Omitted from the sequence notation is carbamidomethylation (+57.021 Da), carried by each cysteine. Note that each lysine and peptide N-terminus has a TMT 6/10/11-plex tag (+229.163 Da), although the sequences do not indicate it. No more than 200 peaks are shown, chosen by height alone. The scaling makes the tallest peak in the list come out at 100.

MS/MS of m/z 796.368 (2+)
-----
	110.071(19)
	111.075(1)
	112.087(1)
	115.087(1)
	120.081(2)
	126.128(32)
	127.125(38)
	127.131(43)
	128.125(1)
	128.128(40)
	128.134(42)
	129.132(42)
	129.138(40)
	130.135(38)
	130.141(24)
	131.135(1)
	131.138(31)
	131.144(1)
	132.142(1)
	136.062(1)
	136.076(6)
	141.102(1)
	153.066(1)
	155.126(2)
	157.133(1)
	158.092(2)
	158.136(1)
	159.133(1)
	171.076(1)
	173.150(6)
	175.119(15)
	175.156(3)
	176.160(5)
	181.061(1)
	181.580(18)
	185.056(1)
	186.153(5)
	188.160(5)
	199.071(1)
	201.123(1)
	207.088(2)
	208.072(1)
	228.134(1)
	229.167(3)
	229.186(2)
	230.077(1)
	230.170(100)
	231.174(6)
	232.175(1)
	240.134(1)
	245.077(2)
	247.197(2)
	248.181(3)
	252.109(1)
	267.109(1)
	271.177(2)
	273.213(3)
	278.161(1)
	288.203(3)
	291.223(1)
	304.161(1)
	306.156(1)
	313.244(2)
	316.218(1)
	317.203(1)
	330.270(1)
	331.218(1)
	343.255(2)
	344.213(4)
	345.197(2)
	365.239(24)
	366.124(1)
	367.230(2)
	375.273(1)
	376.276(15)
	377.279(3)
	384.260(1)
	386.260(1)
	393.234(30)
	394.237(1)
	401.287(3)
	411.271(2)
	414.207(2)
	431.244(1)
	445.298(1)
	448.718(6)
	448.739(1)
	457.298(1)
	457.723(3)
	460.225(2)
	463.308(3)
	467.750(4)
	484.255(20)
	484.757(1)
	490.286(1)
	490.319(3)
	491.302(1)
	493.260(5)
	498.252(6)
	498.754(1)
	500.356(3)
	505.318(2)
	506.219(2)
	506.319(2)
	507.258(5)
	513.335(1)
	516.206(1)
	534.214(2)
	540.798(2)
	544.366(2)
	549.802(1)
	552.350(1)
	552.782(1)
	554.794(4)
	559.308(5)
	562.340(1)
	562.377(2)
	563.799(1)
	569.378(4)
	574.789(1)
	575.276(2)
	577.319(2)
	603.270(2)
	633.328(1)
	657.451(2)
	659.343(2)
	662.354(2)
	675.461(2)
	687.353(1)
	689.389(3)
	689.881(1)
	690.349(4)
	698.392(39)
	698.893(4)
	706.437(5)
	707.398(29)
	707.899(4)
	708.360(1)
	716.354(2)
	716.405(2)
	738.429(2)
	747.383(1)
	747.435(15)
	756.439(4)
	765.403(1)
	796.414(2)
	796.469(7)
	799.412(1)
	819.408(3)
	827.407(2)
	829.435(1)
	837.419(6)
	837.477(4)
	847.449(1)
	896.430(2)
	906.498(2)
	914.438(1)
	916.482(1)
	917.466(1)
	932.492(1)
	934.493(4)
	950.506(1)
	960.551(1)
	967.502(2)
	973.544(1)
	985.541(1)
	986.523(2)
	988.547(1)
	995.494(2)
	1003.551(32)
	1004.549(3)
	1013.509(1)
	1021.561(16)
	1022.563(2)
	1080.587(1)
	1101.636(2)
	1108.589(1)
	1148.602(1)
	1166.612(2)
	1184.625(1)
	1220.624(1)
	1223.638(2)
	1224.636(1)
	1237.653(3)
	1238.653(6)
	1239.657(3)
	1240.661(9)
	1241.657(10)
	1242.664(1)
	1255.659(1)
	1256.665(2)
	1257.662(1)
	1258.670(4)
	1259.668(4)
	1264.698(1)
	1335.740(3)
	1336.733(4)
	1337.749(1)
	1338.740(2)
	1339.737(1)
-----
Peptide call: YPS[+79.9663]MHS[+79.9663]VILR
How sure: very high
Formula: C62[13C]4H109N16[15N]O22P2S | Monoisotopic mass: 1590.7234 Da | Cleavages seen: 6 of 9 | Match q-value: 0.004 | Measured neutral mass: 1590.721 Da | Order not shown by the fragments: S3-S6
Identified fragments: H immonium = 110.071, H immonium iso1 = 111.075, R-17 immonium = 112.087, tag reporter = 126.128, tag reporter = 127.125, tag reporter = 127.131, tag reporter = 128.125, tag reporter = 128.128, tag reporter = 128.134, tag reporter = 129.132, tag reporter = 129.138, tag reporter = 130.135, tag reporter = 130.141, tag reporter = 131.135, tag reporter = 131.138, tag reporter = 131.144, tag reporter iso1 = 132.142, Y immonium = 136.076, y1-17 = 158.092, y1 = 175.119, tag ion = 230.170, tag ion iso1 = 231.174, tag ion iso2 = 232.175, y2-17 = 271.177, y2 = 288.203, a1 = 365.239, y3-17 = 384.260, b1 = 393.234, b1 iso1 = 394.237, y3 = 401.287, b5-98^2+ = 414.207, b2 = 490.286, y4 = 500.356, b3-98 = 559.308, y5-98 = 569.378, b4-98 = 690.349, y6-98 = 706.437, p-98^2+ = 747.383, b5-98 = 827.407, y7-98 = 837.477

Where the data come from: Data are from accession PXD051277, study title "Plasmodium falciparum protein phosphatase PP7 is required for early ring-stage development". Biological source: Plasmodium falciparum 3D7. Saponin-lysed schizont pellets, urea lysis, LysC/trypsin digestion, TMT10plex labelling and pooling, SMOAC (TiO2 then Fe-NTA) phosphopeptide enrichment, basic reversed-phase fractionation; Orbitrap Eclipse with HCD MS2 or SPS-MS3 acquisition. Conditions of this sample: strain: 3D7 DiCre PP7-HA:loxP; material: schizonts (saponin-lysed parasite pellet); medium: RPMI 1640 with Albumax II in human erythrocytes; extract: SMOAC phosphopeptide enrichment, basic reversed-phase fractionation; tmt channels: vehicle (DMSO) vs rapamycin-induced PP7 disruption, 5 each; fraction: fraction 4. The peptides result from digestion with trypsin. Instrument: Orbitrap Eclipse (fragmentation by HCD).